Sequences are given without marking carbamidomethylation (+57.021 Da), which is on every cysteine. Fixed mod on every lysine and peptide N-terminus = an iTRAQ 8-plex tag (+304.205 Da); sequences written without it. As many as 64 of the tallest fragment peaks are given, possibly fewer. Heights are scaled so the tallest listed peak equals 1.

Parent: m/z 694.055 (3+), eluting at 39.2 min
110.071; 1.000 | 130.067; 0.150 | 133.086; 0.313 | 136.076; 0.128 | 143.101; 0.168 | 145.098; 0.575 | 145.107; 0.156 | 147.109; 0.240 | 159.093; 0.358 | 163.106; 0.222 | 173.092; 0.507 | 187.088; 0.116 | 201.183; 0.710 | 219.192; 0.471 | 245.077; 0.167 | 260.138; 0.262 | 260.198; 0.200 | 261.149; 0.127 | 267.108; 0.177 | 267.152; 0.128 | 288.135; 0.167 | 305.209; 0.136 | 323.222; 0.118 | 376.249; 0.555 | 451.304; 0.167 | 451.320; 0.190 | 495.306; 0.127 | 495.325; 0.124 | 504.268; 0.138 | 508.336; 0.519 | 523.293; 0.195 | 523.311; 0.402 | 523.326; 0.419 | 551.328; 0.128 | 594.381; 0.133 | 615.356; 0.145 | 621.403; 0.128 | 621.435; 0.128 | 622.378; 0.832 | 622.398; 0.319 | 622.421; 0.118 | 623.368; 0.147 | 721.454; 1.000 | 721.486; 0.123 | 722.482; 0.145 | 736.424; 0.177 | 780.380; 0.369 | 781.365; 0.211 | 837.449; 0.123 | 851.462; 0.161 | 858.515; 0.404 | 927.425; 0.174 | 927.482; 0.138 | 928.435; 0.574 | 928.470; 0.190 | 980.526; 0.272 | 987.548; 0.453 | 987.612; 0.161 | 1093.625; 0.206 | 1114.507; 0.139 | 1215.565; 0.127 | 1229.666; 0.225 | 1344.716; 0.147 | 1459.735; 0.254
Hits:
1. AFVVHELEDDLGK [99%]
PTMs: only the fixed ones; Chemical formula: C80[13C]14H150N22[15N]2O28; Matched intensity: 43%; Backbone bonds with an ion: 12 of 12; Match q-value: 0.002
Annotation: 110.07 -> imm H; 245.08 -> internal ED; 267.11 -> internal HE; 376.25 -> b1; 451.32 -> y1; 495.33 -> a2; 508.34 -> y2; 523.31 -> b2; 594.38 -> a3; 615.36 -> b8++; 621.44 -> y3; 622.38 -> b3; 721.45 -> b4; 851.46 -> y5; 858.52 -> b5; 980.53 -> y6; 987.55 -> b6; 1093.63 -> y7; 1229.67 -> b8; 1344.72 -> b9; 1459.74 -> b10

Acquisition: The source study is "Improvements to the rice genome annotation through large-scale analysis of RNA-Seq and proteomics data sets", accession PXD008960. Organism(s): Oryza sativa. The peptides result from digestion with trypsin.